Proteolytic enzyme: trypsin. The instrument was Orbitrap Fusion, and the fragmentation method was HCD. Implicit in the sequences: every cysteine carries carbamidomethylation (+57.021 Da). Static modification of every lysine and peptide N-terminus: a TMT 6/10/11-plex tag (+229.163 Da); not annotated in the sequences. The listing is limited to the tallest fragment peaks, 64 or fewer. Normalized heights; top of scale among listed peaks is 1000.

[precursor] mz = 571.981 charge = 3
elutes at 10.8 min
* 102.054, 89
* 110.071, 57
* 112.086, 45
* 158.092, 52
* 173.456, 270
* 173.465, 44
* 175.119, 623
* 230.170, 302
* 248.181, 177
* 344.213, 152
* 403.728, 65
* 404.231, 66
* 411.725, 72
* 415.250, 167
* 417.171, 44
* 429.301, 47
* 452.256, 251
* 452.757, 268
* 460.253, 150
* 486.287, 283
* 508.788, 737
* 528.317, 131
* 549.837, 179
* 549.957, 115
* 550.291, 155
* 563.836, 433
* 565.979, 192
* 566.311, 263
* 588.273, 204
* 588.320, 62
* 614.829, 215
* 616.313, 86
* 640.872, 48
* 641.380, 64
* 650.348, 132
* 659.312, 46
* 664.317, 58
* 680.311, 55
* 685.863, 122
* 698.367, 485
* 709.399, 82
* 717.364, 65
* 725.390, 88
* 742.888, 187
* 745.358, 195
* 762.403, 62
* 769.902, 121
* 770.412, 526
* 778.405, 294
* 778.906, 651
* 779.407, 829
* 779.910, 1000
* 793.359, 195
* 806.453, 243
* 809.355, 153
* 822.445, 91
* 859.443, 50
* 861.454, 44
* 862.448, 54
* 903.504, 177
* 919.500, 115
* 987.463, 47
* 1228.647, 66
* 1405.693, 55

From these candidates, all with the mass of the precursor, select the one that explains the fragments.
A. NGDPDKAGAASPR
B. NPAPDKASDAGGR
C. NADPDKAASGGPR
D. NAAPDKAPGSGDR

Option: D; peptide: NAAPDKAPGSGDR.

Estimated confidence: 99%
Explained peaks:
m/z 175.119: y1
m/z 588.273: y6
m/z 659.312: y7
m/z 508.788: y8++
m/z 1228.647: y10
m/z 614.829: y10++
m/z 650.348: y11++
m/z 685.863: y12++
m/z 344.213: b1
m/z 415.250: b2
m/z 486.287: b3
m/z 698.367: b5
m/z 528.317: b6++
m/z 563.836: b7++
m/z 640.872: b9++
m/z 770.412: b12++
m/z 158.092: y1-NH3
m/z 417.171: y4-NH3
m/z 565.979: precursor-H2O+++
m/z 641.380: APDK internal
m/z 112.086: imm(R-NH3)
m/z 230.170: whole tag
m/z 566.311: precursor-H2O+++ isotope